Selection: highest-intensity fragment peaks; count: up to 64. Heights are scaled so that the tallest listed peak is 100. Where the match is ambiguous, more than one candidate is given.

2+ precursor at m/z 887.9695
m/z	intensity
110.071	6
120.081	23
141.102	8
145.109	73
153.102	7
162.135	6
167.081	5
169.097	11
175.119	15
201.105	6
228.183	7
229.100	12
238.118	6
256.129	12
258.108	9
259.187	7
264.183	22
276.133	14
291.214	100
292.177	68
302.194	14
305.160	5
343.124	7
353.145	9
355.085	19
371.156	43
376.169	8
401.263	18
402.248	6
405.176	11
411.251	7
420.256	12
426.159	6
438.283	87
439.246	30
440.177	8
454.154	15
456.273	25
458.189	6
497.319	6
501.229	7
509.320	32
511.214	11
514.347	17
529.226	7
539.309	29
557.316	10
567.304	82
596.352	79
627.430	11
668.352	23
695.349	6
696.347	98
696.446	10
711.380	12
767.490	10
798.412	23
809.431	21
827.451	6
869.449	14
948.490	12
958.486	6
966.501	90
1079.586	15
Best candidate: [+144.1021]-FFQELPASDSAFK[+144.1021] - 99%
Mods: an iTRAQ 4-plex tag on the N-terminus and an iTRAQ 4-plex tag on K13; Mass error: +3.6 ppm; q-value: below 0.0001; From protein: Pyridoxal-dependent decarboxylase domain-containing protein 1 (Pdxdc1, Q99K01); Precursor neutral mass: 1773.924 Da; Order taken from the database: none
Fragment annotation:
110.071	6	none
120.081	23	imm(F)
141.102	8	int(PA-CO)
145.109	73	cleaved tag
153.102	7	none
162.135	6	none
167.081	5	none
169.097	11	int(PA)
175.119	15	none
201.105	6	none
228.183	7	none
229.100	12	none
238.118	6	int(PAS-H2O)
256.129	12	int(PAS)
258.108	9	int(QE)
259.187	7	none
264.183	22	a1
276.133	14	int(FQ)
291.214	100	y1
292.177	68	b1
302.194	14	none
305.160	5	none
343.124	7	none
353.145	9	none
355.085	19	none
371.156	43	int(PASD)
376.169	8	none
401.263	18	none
402.248	6	none
405.176	11	int(FQE)
411.251	7	a2
420.256	12	none
426.159	6	none
438.283	87	y2
439.246	30	b2
440.177	8	none
454.154	15	none
456.273	25	none
458.189	6	int(PASDS)
497.319	6	none
501.229	7	none
509.320	32	y3
511.214	11	none
514.347	17	none
529.226	7	int(PASDSA)
539.309	29	a3
557.316	10	none
567.304	82	b3
596.352	79	y4
627.430	11	none
668.352	23	a4
695.349	6	none
696.347	98	b4
696.446	10	none
711.380	12	y5
767.490	10	none
798.412	23	y6
809.431	21	b5
827.451	6	none
869.449	14	y7
948.490	12	y8-H2O
958.486	6	none
966.501	90	y8
1079.586	15	y9

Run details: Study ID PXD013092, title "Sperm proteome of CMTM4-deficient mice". Sample source (organism): Mus musculus. Conditions of this sample: material: sperm; itraq mix: Cmtm4 knockout and wild type. Protein cleavage by trypsin. Tandem mass spectra were obtained on Q Exactive.